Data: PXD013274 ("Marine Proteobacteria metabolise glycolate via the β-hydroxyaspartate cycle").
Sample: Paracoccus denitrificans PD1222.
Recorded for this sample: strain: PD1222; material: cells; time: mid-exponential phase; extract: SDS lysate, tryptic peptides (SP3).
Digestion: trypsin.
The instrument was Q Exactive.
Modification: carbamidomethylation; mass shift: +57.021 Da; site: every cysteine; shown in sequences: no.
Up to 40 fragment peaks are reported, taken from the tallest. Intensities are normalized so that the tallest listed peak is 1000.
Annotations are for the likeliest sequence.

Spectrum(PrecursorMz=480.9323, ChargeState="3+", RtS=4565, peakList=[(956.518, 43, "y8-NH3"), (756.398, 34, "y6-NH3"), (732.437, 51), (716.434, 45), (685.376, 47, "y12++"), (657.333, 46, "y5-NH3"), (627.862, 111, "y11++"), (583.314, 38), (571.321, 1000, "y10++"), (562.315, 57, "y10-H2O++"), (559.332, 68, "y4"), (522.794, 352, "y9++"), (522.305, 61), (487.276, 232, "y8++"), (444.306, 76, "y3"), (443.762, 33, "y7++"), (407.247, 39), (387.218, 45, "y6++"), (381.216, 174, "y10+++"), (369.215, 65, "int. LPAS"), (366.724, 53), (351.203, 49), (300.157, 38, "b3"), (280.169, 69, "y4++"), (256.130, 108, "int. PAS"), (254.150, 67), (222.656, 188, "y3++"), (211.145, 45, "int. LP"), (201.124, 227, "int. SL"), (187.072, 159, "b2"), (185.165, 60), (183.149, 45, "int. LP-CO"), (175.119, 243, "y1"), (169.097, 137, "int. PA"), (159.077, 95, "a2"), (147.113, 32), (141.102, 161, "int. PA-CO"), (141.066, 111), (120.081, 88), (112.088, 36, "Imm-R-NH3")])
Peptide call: ADLPASLVDDLRR
Est. probability: 0.99
Elemental formula: C61H105N19O21 | Error: +1.3 ppm | Intensity explained: 85% | Bonds covered: 10 of 12 | Source protein: Phosphoserine phosphatase (Pden_0812, A1B080) | Location: 13-25 | Protein's organism: Paracoccus denitrificans | Order taken from the database: V8-D9, L11-R12